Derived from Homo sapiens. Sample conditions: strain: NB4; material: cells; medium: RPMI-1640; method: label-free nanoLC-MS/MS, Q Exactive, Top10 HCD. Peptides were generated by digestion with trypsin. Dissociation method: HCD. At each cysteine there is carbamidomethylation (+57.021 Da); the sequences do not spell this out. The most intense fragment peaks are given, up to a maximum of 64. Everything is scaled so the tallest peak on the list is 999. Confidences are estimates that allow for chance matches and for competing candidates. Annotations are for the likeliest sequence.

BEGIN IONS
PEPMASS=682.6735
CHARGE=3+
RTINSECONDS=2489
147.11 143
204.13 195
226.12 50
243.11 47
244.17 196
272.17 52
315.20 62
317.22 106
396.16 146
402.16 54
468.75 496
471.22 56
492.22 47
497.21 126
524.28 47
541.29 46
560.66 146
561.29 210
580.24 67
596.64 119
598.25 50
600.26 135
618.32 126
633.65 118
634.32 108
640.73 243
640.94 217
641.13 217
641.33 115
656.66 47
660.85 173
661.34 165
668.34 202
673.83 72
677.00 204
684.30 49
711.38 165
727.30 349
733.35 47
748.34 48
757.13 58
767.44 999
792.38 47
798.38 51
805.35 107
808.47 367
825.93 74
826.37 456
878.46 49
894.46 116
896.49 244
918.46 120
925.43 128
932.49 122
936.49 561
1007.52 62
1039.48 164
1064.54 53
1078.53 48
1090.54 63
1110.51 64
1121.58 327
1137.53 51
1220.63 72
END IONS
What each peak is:
936.49: y8
468.75: y8 2+
826.37: b7
727.30: b6
1121.58: y11
561.29: y11 2+
677.00: precursor-NH3 3+
204.13: y2
711.38: y6
1039.48: b10
396.16: b3
147.11: y1
925.43: b8
497.21: b4
894.46: y17 2+
317.22: y3
825.93: y16 2+
1220.63: y12
580.24: b5-H2O
1110.51: b11
1007.52: y9
1064.54: y10
598.25: b5
226.12: internal PQ
Proposed peptide: (carb)-SQHTTEVVGGAPQHEQIGK
Posterior probability: 99%
Other candidates: none
Modifications: carbamylation on the N-terminus
Theoretical neutral mass: 2044.9926 Da
Bond coverage: 14 of 18
Observed mass: 2044.999 Da